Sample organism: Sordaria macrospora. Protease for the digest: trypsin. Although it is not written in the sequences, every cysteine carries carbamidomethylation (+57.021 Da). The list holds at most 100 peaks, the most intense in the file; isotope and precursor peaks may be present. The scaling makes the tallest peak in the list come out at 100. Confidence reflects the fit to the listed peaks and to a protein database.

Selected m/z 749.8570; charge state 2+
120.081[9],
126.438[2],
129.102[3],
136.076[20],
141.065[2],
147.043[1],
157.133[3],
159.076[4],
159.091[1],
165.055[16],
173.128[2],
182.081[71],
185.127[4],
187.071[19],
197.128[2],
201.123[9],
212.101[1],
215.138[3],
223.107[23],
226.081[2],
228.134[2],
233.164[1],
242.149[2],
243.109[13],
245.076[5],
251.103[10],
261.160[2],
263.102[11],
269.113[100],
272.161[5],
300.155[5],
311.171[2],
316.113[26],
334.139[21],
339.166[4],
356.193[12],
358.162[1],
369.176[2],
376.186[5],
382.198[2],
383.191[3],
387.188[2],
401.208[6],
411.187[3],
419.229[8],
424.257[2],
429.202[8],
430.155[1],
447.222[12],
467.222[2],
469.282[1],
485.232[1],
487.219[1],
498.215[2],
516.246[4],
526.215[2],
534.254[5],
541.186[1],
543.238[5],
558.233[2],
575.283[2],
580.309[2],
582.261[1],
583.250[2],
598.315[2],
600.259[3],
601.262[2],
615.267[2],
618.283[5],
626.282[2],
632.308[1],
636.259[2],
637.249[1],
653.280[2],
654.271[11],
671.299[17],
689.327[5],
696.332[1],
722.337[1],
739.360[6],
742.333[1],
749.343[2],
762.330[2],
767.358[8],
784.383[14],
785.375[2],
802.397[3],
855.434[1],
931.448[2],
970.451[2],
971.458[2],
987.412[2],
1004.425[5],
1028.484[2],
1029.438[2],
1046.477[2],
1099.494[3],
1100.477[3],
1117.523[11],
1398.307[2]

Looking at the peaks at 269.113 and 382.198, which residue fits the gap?
With a residue mass of 113.084, leucine or isoleucine (L/I) matches the gap of 113.085.

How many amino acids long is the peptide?
The peptide is 13 residues long.

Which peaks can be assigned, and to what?
y1 = 182.081, y2 = 269.113, y3 = 382.198, b2 = 187.071, b3 = 316.113, b4 = 429.202, b5 = 543.238, b6 = 671.299, b7 = 784.383, b8 = 931.448, b9 = 1046.477, b10 = 1117.523, y2-H2O = 251.103, b4-H2O = 411.187, b5-NH3 = 526.215, b6-NH3 = 654.271, b7-NH3 = 767.358, a2 = 159.076, int(AI-CO) = 157.133, int(IS-CO) = 173.128, int(AI) = 185.127, int(IS) = 201.123, int(IN) = 228.134, int(IF-CO) = 233.164, int(QI) = 242.149, int(NQ) = 243.109, int(DE) = 245.076, int(IF) = 261.160, int(FD) = 263.102, int(AIS) = 272.161, int(DAI) = 300.155, int(FDA) = 334.139, int(INQ) = 356.193, int(DEI) = 358.162, int(IFD) = 376.186, int(DAIS) = 387.188, int(IFDA) = 447.222, int(EINQ) = 485.232, imm. F = 120.081, imm. Y = 136.076

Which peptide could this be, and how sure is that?
1) ADEINQIFDAISY [0.99]